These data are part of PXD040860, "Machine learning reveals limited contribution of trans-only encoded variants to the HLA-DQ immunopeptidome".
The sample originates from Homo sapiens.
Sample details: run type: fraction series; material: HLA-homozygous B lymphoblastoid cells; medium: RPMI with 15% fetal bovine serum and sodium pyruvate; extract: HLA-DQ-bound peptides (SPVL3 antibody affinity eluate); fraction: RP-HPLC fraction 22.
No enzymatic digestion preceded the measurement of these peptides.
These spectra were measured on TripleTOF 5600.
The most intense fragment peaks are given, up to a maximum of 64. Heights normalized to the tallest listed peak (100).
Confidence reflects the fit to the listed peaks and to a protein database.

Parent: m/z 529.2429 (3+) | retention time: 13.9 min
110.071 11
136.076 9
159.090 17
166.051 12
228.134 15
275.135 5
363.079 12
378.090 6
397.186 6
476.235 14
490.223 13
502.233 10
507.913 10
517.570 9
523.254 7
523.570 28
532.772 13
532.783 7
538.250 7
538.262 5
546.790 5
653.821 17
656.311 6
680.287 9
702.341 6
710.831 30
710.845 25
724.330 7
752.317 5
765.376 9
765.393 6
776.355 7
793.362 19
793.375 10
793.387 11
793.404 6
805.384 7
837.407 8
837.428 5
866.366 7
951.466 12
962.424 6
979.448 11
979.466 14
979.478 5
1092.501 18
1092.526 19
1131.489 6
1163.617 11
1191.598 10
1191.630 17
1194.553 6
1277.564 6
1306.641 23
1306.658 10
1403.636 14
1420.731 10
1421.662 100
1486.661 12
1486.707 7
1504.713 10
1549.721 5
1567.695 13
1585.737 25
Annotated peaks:
110.071 immonium H
136.076 immonium Y
159.090 immonium W
166.051 y1
228.134 b2
378.090 y3-17
397.186 b6^2
490.223 b7^2
502.233 b4-17
507.913 p-64^3
523.570 p-17^3
538.262 b8-17^2
653.821 b10^2
656.311 b5
702.341 b11-17^2
710.845 b11^2
765.376 a6
776.355 b6-17
793.362 y6
793.375 b6
962.424 b7-17
979.448 b7
1092.526 b8
1191.598 b9
1306.641 b10
1403.636 b11-17
Best match: LNYQHHWIVDNM(+15.99) [secure, 99%]
Mods: oxidation on M12 | Elemental formula: C71H100N20O20S | Mass error: -4.7 ppm | Neutral mass: 1584.707 Da | Order not fixed by the main ion series: L1-N2, Y3-H5